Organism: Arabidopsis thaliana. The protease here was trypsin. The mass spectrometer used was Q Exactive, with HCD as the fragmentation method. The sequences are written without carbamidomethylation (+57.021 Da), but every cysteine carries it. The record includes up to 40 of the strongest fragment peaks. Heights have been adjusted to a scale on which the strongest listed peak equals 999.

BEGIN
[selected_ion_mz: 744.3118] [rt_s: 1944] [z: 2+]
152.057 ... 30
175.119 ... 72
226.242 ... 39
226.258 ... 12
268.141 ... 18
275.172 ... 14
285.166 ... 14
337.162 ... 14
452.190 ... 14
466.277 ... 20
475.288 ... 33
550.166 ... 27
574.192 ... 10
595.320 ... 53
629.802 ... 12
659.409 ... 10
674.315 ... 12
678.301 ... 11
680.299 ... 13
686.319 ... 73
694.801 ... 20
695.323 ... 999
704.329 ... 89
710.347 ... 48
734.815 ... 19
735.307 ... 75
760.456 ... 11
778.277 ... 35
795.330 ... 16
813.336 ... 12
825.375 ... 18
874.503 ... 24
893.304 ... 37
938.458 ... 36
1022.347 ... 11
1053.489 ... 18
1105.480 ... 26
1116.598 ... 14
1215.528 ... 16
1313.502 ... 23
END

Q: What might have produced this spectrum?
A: (pyro)-QRS(ph)DLDDEYKR
Estimated probability: 99%
Could also be: none found

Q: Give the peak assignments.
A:
y1: 175.119
b2: 268.141
b3-H3PO4: 337.162
b4-H3PO4: 452.190
y3: 466.277
b4: 550.166
y4: 595.320
b6-H3PO4: 680.299
prec-H3PO4++: 695.323
y5: 710.347
prec-H2O++: 735.307
b6: 778.277
b7-H3PO4: 795.330
y6: 825.375
b7: 893.304
y7: 938.458
b8: 1022.347
y8: 1053.489
b10-H3PO4: 1215.528
b10: 1313.502
Probably co-isolated: EDQNQNTAISIQK, charge 2, m/z 744.87; its peaks: y2 275.172, y4 475.288, y6 659.409, y7 760.456, y8 874.503, y10 1116.598